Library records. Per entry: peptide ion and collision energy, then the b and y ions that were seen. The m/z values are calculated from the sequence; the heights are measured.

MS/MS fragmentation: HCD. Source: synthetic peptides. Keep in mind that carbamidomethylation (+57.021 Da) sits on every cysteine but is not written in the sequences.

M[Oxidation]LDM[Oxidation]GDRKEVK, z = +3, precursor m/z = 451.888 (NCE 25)
147.113:960 "y1"
246.181:3201 "y2"
261.127:898 "b2"
330.214:973 "y5²⁺"
376.154:657 "b3"
416.238:394 "y7²⁺"
489.755:3438 "y8²⁺"
547.269:10000 "y9²⁺"
554.742:1600 "b9²⁺"
603.811:4172 "y10²⁺"
695.237:227 "b6"

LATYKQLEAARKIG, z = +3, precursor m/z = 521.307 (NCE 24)
185.128:2773 "b2"
189.123:294 "y2"
272.682:88 "y5²⁺"
286.176:522 "b3"
308.200:1017 "y6²⁺"
317.218:81 "y3"
372.722:168 "y7²⁺"
429.264:217 "y8²⁺"
449.239:74 "b4"
473.319:82 "y4"
474.263:176 "b8²⁺"
493.293:397 "y9²⁺"
544.357:594 "y5"
557.341:1537 "y10²⁺"
577.334:118 "b5"
615.394:1142 "y6"
638.872:2000 "y11²⁺"
687.399:1068 "b12²⁺"
689.396:10000 "y12²⁺"
705.393:385 "b6"
724.915:4326 "y13²⁺"
744.436:654 "y7"
818.477:129 "b7"
857.520:219 "y8"
947.520:229 "b8"
985.579:314 "y9"

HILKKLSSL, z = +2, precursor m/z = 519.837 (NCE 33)
110.071:7974 "Imm-H"
132.102:1577 "y1"
219.134:2026 "y2"
251.150:9072 "b2"
306.166:804 "y3"
364.234:884 "b3"
367.258:984 "b6²⁺"
410.774:1631 "b7²⁺"
451.308:853 "y8²⁺"
454.290:1581 "b8²⁺"
492.329:561 "b4"
547.345:2585 "y5"
620.424:440 "b5"
675.440:2469 "y6"
733.508:1151 "b6"
788.524:10000 "y7"
820.540:601 "b7"
901.608:3279 "y8"

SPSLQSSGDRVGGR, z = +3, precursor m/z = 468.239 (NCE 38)
175.119:2335 "y1"
185.092:3115 "b2"
232.140:279 "y2"
272.124:856 "b3"
272.669:2698 "y5²⁺"
289.162:1324 "y3"
330.183:208 "y6²⁺"
358.694:331 "y7²⁺"
388.230:1257 "y4"
402.210:860 "y8²⁺"
445.726:4126 "y9²⁺"
509.755:4822 "y10²⁺"
513.267:116 "b5"
544.331:382 "y5"
566.297:4055 "y11²⁺"
600.299:109 "b6"
609.813:10000 "y12²⁺"
614.799:481 "b13²⁺"
658.339:536 "y13²⁺"
744.352:126 "b8"
803.412:111 "y8"
890.444:283 "y9"

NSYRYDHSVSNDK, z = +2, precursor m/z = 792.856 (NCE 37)
147.113:2085 "y1"
202.082:2820 "b2"
262.140:4214 "y2"
376.183:2698 "y3"
463.215:4822 "y4"
468.702:3582 "b7²⁺"
512.218:4482 "b8²⁺"
561.752:2034 "b9²⁺"
799.337:10000 "b6"
1023.428:3079 "b8"

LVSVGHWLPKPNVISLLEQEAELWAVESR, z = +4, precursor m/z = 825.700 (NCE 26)
175.119:1049 "y1"
213.160:1338 "b2"
262.151:2437 "y2"
374.193:469 "y6²⁺"
391.194:2649 "y3"
430.735:627 "y7²⁺"
490.262:4163 "y4"
543.315:527 "b15³⁺"
561.299:6929 "y5"
618.705:925 "b17³⁺"
661.719:730 "b18³⁺"
704.405:629 "b19³⁺"
714.411:486 "b13²⁺"
747.378:10000 "y6"
770.954:745 "b14²⁺"
771.098:1249 "b21³⁺"
780.389:556 "y13²⁺"
814.113:768 "b22³⁺"
814.470:1940 "b15²⁺"
860.462:2776 "y7"
871.012:2153 "b16²⁺"
892.504:2000 "b8"
927.554:3250 "b17²⁺"
937.513:986 "b25³⁺"
989.505:2571 "y8"
992.075:3533 "b18²⁺"
1056.104:1342 "b19²⁺"
1060.542:2183 "y9"
1120.625:1970 "b20²⁺"
1220.665:3179 "b22²⁺"
1277.207:1477 "b23²⁺"

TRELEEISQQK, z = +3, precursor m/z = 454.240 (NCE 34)
147.113:671 "y1"
194.103:172 "b3²⁺"
245.635:378 "y4²⁺"
275.171:2305 "y2"
302.177:232 "y5²⁺"
315.166:230 "b5²⁺"
387.199:4458 "b3"
403.230:605 "y3"
490.262:10000 "y4"
500.283:5459 "b4"
603.346:2576 "y5"
629.325:6514 "b5"
630.333:1470 "y10²⁺"
732.389:1362 "y6"
758.368:8320 "b6"
861.431:82 "y7"
871.452:109 "b7"

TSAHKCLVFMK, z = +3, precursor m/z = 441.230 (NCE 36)
147.113:10000 "y1"
189.087:2158 "b2"
278.153:8052 "y2"
397.183:941 "b4"
399.700:283 "b7²⁺"
425.222:6826 "y3"
449.234:217 "b8²⁺"
463.254:253 "y7²⁺"
524.290:3005 "y4"
525.278:1405 "b5"
531.783:3345 "y8²⁺"
567.302:229 "y9²⁺"
610.818:674 "y10²⁺"
637.374:1324 "y5"
685.309:673 "b6"
797.405:3420 "y6"
798.393:1497 "b7"
897.461:222 "b8"
925.500:3291 "y7"
1062.559:223 "y8"

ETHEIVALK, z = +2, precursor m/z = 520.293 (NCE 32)
147.113:6025 "y1"
231.098:336 "b2"
260.197:2405 "y2"
331.234:2058 "y3"
355.179:87 "b6²⁺"
368.156:1201 "b3"
405.248:10000 "y7²⁺"
430.302:1400 "y4"
455.771:2944 "y8²⁺"
497.199:2092 "b4"
543.386:2086 "y5"
610.283:1547 "b5"
672.429:4080 "y6"
709.352:1575 "b6"
780.389:2505 "b7"
809.488:1879 "y7"
893.473:480 "b8"
910.536:97 "y8"

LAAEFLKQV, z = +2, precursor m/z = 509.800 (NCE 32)
118.086:847 "y1"
185.128:10000 "b2"
246.145:1763 "y2"
256.166:2091 "b3"
317.700:171 "y5²⁺"
374.240:5186 "y3"
382.221:46 "y6²⁺"
385.208:871 "b4"
451.261:49 "b8²⁺"
487.324:1632 "y4"
532.277:1610 "b5"
634.392:2251 "y5"
645.361:449 "b6"
763.435:936 "y6"
773.456:194 "b7"
834.472:2544 "y7"
901.514:514 "b8"
905.509:1544 "y8"

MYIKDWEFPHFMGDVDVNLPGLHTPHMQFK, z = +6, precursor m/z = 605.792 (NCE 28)
147.113:504 "y1"
294.181:784 "y2"
295.111:1100 "b2"
394.200:107 "y6²⁺"
408.195:194 "b3"
422.240:308 "y3"
431.557:2705 "y11³⁺"
444.723:136 "y7²⁺"
507.266:296 "y13³⁺"
513.253:736 "y8²⁺"
553.280:641 "y4"
569.795:314 "y9²⁺"
598.306:844 "y10²⁺"
599.930:237 "b14³⁺"
646.832:10000 "y11²⁺"
651.317:359 "b5"
690.339:407 "y5"
703.374:485 "y12²⁺"
747.847:277 "b11²⁺"
760.396:533 "y13²⁺"
787.392:1632 "y6"
813.368:341 "b12²⁺"
841.878:151 "b13²⁺"
888.440:834 "y7"
899.392:2834 "b14²⁺"
948.926:787 "b15²⁺"
966.439:476 "b7"
1006.440:2952 "b16²⁺"
1025.499:395 "y8"
1055.974:339 "b17²⁺"
1112.995:132 "b18²⁺"
1113.507:449 "b8"

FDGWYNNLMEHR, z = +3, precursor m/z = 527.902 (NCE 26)
156.593:73 "y2²⁺"
175.119:727 "y1"
221.114:35 "y3²⁺"
263.103:3630 "b2"
286.634:286 "y4²⁺"
312.178:1725 "y2"
320.124:817 "b3"
343.176:180 "y5²⁺"
400.198:300 "y6²⁺"
441.220:2115 "y3"
457.219:1044 "y7²⁺"
506.203:343 "b4"
538.751:5386 "y8²⁺"
572.261:4941 "y4"
631.790:1193 "y9²⁺"
660.301:10000 "y10²⁺"
669.267:180 "b5"
685.345:1451 "y5"
717.815:5840 "y11²⁺"
783.310:200 "b6"
799.388:1351 "y6"
897.353:596 "b7"
913.431:1796 "y7"
1010.437:47 "b8"
1076.494:1255 "y8"

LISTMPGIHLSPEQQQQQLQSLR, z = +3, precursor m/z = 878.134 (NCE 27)
175.119:638 "y1"
227.175:3083 "b2"
288.203:212 "y2"
314.207:656 "b3"
375.235:1061 "y3"
415.255:371 "b4"
500.780:96 "y8²⁺"
503.294:1078 "y4"
546.296:522 "b5"
564.810:84 "y9²⁺"
616.378:988 "y5"
628.839:181 "y10²⁺"
741.887:823 "y12²⁺"
744.436:998 "y6"
785.403:305 "y13²⁺"
872.495:1635 "y7"
880.954:147 "b16²⁺"
910.474:1066 "y15²⁺"
944.983:119 "b17²⁺"
950.513:121 "b9"
967.016:141 "y16²⁺"
995.527:196 "y17²⁺"
1000.553:1136 "y8"
1009.012:128 "b18²⁺"
1044.053:9595 "y18²⁺"
1063.597:109 "b10"
1065.554:149 "b19²⁺"
1109.573:1378 "y19²⁺"
1128.612:602 "y9"
1150.629:465 "b11"
1160.097:1158 "y20²⁺"
1203.613:10000 "y21²⁺"
1256.671:264 "y10"
1260.155:365 "y22²⁺"
1376.724:171 "b13"
1482.766:1049 "y12"
1504.783:155 "b14"
1569.798:963 "y13"
1632.841:92 "b15"
1682.882:303 "y14"
1760.900:67 "b16"
1819.941:116 "y15"